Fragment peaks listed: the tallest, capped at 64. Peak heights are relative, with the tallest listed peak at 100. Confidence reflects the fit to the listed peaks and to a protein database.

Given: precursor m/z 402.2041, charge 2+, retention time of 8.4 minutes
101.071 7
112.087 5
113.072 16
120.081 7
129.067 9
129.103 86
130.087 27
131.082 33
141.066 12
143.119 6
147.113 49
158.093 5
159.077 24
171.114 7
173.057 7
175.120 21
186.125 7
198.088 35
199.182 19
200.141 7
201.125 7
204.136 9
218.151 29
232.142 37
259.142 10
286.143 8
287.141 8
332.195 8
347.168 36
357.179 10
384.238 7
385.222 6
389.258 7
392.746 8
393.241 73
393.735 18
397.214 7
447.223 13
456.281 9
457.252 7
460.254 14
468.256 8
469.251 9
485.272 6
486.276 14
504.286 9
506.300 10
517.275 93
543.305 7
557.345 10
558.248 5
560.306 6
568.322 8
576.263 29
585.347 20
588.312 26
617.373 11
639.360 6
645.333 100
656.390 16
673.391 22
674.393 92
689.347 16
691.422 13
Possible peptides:
#1 GTGAGLDGR - 90%
Mods: none; Formula: C31H54N12O13; Calculated mass: 802.3933 Da; Mass error: +0.4 ppm; Share of listed intensity explained: 37%; Bond coverage: 7 of 8; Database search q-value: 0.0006; Source protein: YcaO domain-containing protein (DVU_1223, Q72CR0); Residues: 307-315; Taxon: Nitratidesulfovibrio vulgaris; Precursor neutral mass: 802.394 Da; Stretches of unproven order: G1-T2
Marked peaks:
101.071 7 n/a
112.087 5 imm. R-17
113.072 16 n/a
120.081 7 n/a
129.067 9 n/a
129.103 86 n/a
130.087 27 n/a
131.082 33 a2
141.066 12 b2-18
143.119 6 n/a
147.113 49 n/a
158.093 5 y1-17
159.077 24 b2
171.114 7 n/a
173.057 7 n/a
175.120 21 y1
186.125 7 n/a
198.088 35 b3-18
199.182 19 n/a
200.141 7 n/a
201.125 7 n/a
204.136 9 n/a
218.151 29 n/a
232.142 37 y2
259.142 10 y5^2+
286.143 8 GLD internal
287.141 8 n/a
332.195 8 n/a
347.168 36 y3
357.179 10 AGLD internal
384.238 7 n/a
385.222 6 n/a
389.258 7 n/a
392.746 8 n/a
393.241 73 n/a
393.735 18 n/a
397.214 7 n/a
447.223 13 n/a
456.281 9 n/a
457.252 7 n/a
460.254 14 y4
468.256 8 n/a
469.251 9 n/a
485.272 6 n/a
486.276 14 n/a
504.286 9 n/a
506.300 10 n/a
517.275 93 y5
543.305 7 n/a
557.345 10 n/a
558.248 5 n/a
560.306 6 n/a
568.322 8 n/a
576.263 29 n/a
585.347 20 n/a
588.312 26 y6
617.373 11 n/a
639.360 6 n/a
645.333 100 y7
656.390 16 n/a
673.391 22 n/a
674.393 92 n/a
689.347 16 n/a
691.422 13 n/a

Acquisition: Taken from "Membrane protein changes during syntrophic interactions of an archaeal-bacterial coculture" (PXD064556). The study's record names Nitratidesulfovibrio vulgaris str. Hildenborough and Methanococcus maripaludis S2. Conditions of this sample: material: whole cells; medium: CCMA medium, anaerobic, 37 °C; time: stationary phase. The protease here was trypsin. Recorded with HCD fragmentation (instrument: Orbitrap Exploris 480).